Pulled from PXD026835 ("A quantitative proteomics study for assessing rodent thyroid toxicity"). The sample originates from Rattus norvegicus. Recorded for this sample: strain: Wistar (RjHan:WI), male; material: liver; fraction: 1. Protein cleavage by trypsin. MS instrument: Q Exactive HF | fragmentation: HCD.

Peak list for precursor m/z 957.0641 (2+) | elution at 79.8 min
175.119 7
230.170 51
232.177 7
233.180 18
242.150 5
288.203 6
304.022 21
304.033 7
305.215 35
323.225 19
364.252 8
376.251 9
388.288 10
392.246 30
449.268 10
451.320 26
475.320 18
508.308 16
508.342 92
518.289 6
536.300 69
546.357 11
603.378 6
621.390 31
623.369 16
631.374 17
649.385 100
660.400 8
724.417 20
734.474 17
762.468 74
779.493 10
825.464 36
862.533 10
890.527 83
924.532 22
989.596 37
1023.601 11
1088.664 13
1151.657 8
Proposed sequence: [TMTpro]-SGSLIQVVTTDGK[TMTpro]
Conf.: 99%
Modified residues: a TMTpro tag on the N-terminus and a TMTpro tag on K13
Formula: C71[13C]14H147N17[15N]4O27
Theoretical neutral mass: 1912.1126 Da
Share of listed intensity explained: 79%
Backbone bonds with an ion: 12 of 12
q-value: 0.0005
From protein: Dihydropteridine reductase (Qdpr, P11348)
Measured neutral mass: 1912.114 Da
Cleavage: one end was not made by the enzyme
Stretches of unproven order: none
Assignments:
649.385,b4
508.342,y2
890.527,b6
762.468,b5
536.300,b3
989.596,b7
825.464,y5
305.215,intact tag
621.390,a4
392.246,b1
451.320,y1
924.532,y6
724.417,y4
631.374,b4-18
734.474,a5
508.308,a3
623.369,y3
1088.664,b8
1023.601,y7
449.268,b2
862.533,a6
1151.657,y8
364.252,a1
518.289,b3-18
242.150,IQ internal